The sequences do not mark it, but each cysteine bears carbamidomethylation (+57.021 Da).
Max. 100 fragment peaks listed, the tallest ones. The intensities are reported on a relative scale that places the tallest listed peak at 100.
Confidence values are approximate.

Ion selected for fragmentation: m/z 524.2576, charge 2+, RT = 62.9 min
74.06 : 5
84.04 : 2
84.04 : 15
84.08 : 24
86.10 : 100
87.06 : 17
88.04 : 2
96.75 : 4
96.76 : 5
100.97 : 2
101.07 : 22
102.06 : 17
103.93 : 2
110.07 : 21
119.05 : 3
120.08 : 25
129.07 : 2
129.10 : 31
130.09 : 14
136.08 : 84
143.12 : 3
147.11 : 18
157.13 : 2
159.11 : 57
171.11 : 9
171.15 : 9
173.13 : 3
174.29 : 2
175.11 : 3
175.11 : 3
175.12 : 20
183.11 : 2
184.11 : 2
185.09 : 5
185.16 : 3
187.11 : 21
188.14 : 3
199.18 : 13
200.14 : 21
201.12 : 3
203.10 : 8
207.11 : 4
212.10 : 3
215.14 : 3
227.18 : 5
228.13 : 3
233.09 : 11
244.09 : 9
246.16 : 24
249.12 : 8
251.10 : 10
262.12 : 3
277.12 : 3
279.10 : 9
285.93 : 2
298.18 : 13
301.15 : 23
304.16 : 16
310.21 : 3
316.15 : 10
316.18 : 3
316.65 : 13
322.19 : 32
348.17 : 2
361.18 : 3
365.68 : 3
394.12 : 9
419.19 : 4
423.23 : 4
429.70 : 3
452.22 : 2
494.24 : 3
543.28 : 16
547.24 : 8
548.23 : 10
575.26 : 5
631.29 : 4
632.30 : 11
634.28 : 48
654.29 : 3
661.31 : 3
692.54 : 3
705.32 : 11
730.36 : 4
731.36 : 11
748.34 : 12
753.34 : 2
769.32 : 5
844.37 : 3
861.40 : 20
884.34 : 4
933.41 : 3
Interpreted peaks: {"86.10": "Imm-L/I", "87.06": "Imm-N", "88.04": "Imm-D", "159.11": "a2", "175.12": "y1", "187.11": "b2", "246.16": "y2", "301.15": "b3", "361.18": "y3", "547.24": "y5", "634.28": "y6", "861.40": "y8"}
Candidate sequences:
1. SVNISADDAR: almost certain, 99%
Modifications: none; Molecular formula: C41H70N14O18; Theoretical neutral mass: 1046.4993 Da; Precursor error: +1.3 ppm; Bonds covered: 7 of 9; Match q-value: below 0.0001; Protein match: TOG domain-containing protein (TRIADDRAFT_58366, B3S1W8); Location: 979-988; Observed mass: 1046.501 Da
Apparently also in the isolation window: TTIVHGDFR (2+), giving b2 203.10, b3 316.18, y2 322.19, y4 494.24, y5 631.29, y6 730.36

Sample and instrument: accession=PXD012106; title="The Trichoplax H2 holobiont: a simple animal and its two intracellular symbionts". In terms of species, the sample is from Trichoplax sp. H2. Experimental condition: material: whole animals. Cleavage enzyme: trypsin. Instrument: Q Exactive; fragmentation: HCD.